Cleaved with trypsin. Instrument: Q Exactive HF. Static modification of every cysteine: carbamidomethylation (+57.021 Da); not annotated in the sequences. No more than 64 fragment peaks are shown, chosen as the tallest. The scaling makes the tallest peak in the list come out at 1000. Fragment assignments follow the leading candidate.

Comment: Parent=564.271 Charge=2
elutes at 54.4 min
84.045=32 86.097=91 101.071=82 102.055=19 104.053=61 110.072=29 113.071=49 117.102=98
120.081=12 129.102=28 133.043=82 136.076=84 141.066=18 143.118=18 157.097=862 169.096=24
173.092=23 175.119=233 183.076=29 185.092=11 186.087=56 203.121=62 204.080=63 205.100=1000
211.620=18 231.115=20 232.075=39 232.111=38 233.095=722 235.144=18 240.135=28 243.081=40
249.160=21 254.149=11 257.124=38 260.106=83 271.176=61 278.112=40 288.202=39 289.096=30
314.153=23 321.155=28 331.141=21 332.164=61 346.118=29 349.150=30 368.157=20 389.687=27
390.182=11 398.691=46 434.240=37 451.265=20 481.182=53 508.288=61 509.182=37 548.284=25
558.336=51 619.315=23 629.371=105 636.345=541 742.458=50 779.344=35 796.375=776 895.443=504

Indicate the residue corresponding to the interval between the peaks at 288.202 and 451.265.
The step is 163.063; tyrosine (Y) has residue mass 163.063 and matches it.

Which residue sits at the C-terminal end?
It is arginine (R).

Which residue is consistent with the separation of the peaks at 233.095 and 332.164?
The step is 99.069; valine (V) has residue mass 99.068 and matches it.

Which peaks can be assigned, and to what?
175.119 is y1 +R, 288.202 is y2 +I, 451.265 is y3 +Y, 508.288 is y4 +G, 636.345 is y6 +AG, 796.375 is y7 +C, 398.691 is y7²⁺, 895.443 is y8 +V, 233.095 is b2 +TM, 332.164 is b3 +V, 271.176 is y2-NH3, 434.240 is y3-NH3, 548.284 is y5-NH3, 619.315 is y6-NH3, 779.344 is y7-NH3, 390.182 is y7-NH3²⁺, 314.153 is b3-H2O, 205.100 is a2, 186.087 is internal AGG, 203.121 is internal MV-CO, 204.080 is internal CA-CO, 231.115 is internal MV, 232.075 is internal CA, 232.111 is internal VC-CO, 260.106 is internal VC, 278.112 is internal GGY, 289.096 is internal CAG, 331.141 is internal VCA, 346.118 is internal CAGG, 349.150 is internal AGGY, 86.097 is imm. L/I, 104.053 is imm. M, 133.043 is imm. C(cam), 136.076 is imm. Y

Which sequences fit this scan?
TMVCAGGYIR
How sure: very strong